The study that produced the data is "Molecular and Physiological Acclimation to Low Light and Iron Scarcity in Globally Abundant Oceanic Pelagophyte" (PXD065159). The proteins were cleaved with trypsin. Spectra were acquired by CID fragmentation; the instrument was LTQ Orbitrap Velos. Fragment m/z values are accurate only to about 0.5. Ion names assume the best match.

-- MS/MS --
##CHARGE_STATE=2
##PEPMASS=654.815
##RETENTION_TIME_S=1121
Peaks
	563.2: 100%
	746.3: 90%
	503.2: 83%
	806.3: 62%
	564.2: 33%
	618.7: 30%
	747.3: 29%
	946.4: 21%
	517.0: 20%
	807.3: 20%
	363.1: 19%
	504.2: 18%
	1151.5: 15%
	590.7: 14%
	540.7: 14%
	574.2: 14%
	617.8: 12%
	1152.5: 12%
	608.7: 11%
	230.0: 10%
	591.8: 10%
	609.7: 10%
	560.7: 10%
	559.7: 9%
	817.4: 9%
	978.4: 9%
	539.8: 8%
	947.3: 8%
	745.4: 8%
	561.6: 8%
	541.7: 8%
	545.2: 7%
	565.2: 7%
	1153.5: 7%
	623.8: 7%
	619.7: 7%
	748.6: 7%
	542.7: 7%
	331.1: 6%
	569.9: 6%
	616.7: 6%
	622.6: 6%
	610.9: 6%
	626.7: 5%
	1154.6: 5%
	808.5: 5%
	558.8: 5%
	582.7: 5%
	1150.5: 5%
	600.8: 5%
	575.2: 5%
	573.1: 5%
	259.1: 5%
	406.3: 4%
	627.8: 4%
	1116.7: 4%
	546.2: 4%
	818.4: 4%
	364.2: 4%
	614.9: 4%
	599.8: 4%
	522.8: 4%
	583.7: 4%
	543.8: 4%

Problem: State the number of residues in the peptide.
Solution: Length: 11 residues.

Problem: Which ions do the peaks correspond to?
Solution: y3 at 363.1, y5 at 563.2, y8 at 806.3, y10 at 978.4, b1 at 331.1, b3 at 503.2, b4 at 574.2, b6 at 746.3, b7 at 817.4, b8 at 946.4, y2-NH3 at 259.1, y5-H2O at 545.2, y3 isotope at 364.2, b3 isotope at 504.2, y5 isotope at 564.2, b4 isotope at 575.2, b6 isotope at 747.3, y8 isotope at 807.3, b7 isotope at 818.4, b8 isotope at 947.3

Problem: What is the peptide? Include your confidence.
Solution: {"[+229.1629]-TGDAGDAESTR": "99%"}

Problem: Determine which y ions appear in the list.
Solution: y3, y5, y8 and y10.

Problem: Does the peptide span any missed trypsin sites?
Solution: Count: 0.